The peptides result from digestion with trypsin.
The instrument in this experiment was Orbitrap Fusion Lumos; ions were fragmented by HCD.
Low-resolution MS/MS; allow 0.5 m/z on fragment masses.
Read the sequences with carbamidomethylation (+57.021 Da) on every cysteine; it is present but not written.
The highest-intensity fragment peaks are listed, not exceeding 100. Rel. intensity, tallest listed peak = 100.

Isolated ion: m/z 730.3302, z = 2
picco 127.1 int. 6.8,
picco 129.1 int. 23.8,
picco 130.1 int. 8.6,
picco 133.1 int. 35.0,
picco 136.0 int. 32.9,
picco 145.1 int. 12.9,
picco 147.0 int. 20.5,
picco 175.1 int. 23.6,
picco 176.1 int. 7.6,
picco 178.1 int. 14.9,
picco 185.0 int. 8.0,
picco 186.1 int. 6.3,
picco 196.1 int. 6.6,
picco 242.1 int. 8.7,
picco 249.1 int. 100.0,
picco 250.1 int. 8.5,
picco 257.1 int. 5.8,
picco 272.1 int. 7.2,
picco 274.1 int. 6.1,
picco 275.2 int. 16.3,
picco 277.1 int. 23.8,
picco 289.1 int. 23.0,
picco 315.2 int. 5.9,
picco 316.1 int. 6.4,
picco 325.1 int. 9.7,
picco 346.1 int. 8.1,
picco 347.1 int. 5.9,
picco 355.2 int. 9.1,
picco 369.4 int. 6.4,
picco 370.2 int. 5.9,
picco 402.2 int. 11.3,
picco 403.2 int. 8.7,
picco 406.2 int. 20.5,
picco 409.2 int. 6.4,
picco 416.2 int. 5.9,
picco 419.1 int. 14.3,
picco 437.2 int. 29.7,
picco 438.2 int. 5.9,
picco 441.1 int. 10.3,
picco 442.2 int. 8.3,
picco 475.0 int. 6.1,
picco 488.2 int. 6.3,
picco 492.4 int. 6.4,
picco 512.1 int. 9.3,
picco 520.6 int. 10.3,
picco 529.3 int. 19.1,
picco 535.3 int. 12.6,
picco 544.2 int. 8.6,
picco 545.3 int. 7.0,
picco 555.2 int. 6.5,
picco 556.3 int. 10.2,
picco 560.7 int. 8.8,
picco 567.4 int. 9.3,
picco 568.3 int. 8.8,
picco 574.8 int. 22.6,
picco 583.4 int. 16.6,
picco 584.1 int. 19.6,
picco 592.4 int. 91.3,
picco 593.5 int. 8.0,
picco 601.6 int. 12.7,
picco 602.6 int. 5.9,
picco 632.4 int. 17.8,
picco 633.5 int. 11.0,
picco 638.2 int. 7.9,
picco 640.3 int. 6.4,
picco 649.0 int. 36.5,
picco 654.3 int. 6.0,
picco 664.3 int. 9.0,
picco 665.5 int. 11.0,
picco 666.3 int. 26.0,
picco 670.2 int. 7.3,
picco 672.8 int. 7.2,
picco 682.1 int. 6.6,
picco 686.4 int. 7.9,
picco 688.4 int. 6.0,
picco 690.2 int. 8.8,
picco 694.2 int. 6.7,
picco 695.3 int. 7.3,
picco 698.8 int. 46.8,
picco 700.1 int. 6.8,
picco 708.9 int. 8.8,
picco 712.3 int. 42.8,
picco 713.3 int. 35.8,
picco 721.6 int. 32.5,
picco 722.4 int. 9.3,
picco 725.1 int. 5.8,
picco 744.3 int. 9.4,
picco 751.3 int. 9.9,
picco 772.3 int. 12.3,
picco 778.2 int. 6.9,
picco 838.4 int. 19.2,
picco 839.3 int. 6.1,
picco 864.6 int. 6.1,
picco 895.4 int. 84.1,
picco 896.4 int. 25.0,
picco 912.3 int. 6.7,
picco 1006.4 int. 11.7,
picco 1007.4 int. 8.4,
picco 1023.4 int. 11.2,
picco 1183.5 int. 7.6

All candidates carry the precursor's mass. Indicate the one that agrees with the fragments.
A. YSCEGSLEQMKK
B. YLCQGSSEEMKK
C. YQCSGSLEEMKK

Answer: B
Matched b and y ions: 4 for A, 16 for B and 7 for C.

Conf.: confident, 99%
Fragment assignments: 129.1 [y1-H2O] | 147.0 [y1] | 249.1 [a2] | 257.1 [y2-H2O] | 275.2 [y2] | 277.1 [b2] | 406.2 [y3] | 409.2 [a3] | 419.1 [b3-H2O] | 437.2 [b3] | 438.2 [b3 iso1] | 535.3 [y4] | 592.4 [y10++] | 649.0 [y11++] | 664.3 [y5] | 721.6 [parent-H2O++] | 751.3 [y6] | 778.2 [b7-H2O] | 838.4 [y7] | 839.3 [y7 iso1] | 895.4 [y8] | 896.4 [y8 iso1] | 1006.4 [y9-NH3] | 1007.4 [y9-NH3 iso1] | 1023.4 [y9] | 1183.5 [y10]